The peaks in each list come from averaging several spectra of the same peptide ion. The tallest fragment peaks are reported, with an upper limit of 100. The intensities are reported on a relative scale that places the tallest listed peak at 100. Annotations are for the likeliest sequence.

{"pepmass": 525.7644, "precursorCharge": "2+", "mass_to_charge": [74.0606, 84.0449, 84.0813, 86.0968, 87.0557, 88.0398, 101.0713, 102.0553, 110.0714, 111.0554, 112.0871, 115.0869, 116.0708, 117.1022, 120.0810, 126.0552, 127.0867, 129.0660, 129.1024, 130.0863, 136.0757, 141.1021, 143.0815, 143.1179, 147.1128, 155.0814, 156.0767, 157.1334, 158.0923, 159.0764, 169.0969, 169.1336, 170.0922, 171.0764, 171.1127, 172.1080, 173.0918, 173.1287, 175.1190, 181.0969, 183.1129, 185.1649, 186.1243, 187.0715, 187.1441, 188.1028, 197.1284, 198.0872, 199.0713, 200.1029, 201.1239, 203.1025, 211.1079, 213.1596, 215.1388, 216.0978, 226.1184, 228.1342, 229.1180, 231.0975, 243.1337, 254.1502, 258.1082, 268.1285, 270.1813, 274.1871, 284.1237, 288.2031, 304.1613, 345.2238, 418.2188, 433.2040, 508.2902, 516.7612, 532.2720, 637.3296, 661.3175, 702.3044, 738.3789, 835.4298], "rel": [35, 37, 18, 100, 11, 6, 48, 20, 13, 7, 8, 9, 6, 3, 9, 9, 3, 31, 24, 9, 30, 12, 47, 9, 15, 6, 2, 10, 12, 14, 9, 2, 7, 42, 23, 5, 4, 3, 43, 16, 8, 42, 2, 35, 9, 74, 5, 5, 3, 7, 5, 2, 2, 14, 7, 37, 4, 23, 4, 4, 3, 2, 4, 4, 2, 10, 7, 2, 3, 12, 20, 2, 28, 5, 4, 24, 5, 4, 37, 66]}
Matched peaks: 175.1190: y1, 288.2031: y2, 345.2238: y3, 508.2902: y4, 637.3296: y5, 738.3789: y6, 835.4298: y7, 418.2188: y7^2, 216.0978: b2, 158.0923: y1-17, 198.0872: b2-18, 199.0713: b2-17, 87.0557: a1, 188.1028: a2, 516.7612: p-18^2, 143.1179: int. GI-28, 171.1127: int. GI, 203.1025: int. TE-28, 231.0975: int. TE, 661.3175: int. PTEYGI, 74.0606: immonium T, 84.0449: immonium E-18, 86.0968: immonium L/I, 102.0553: immonium E, 112.0871: immonium R-17, 136.0757: immonium Y
Call: NTPTEYGIR, probability 99%
Modified residues: none | Elemental formula: C45H71N13O16 | Calculated monoisotopic mass: 1049.5142 Da | Matched intensity: 52% | Taxon: Escherichia coli | Stretches of unproven order: N1-T2

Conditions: Organism: Escherichia coli. Fragmentation | HCD.